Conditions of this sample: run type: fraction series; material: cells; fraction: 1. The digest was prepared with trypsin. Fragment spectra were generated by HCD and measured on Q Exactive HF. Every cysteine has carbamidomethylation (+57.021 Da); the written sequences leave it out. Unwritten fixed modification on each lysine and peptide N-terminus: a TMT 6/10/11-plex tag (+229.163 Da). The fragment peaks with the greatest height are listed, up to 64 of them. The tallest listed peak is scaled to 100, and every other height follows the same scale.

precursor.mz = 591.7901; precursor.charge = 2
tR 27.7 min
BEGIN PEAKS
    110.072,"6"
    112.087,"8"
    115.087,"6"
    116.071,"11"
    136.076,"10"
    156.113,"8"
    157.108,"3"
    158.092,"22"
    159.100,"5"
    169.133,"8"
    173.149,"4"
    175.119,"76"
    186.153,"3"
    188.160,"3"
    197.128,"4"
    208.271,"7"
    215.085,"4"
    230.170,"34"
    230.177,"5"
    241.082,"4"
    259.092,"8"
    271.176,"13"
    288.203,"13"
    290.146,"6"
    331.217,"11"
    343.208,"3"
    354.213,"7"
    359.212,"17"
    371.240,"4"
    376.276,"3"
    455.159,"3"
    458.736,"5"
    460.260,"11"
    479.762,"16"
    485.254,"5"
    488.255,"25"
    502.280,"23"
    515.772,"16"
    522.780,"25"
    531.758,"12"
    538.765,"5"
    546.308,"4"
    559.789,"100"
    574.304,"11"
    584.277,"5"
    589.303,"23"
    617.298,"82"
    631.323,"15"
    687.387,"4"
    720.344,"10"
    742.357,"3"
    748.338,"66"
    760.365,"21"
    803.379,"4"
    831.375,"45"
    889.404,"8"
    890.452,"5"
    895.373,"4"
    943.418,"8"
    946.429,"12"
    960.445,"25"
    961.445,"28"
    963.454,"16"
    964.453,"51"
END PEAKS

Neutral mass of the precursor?
A neutral mass of 1181.566 Da follows from (m/z − 1.00728) × 2.

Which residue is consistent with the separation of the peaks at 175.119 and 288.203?
gap=113.084; residue=leucine or isoleucine (L/I); residue mass=113.084

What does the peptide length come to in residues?
It contains 7 residues.

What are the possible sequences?
EEEMM[Oxidation]IR
Match confidence: 90%
Close rivals: EEEM[Oxidation]MIR - 5%

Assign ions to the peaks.
y(1) 175.119, y(2) 288.203, b(1) 359.212, b(2) 488.255, b(3) 617.298, b(4) 748.338, b(5) 895.373, y(1)-H2O 157.108, y(1)-NH3 158.092, y(2)-NH3 271.176, y(3)-CH4SO 371.240, y(4)-CH4SO 502.280, y(5)-CH4SO 631.323, y(6)-CH4SO 760.365, b(5)-CH4SO 831.375, a(1) 331.217, a(2) 460.260, a(3) 589.303, a(4) 720.344, parent-CH4SO++ 559.789, R-NH3 immonium 112.087, cleaved tag 230.170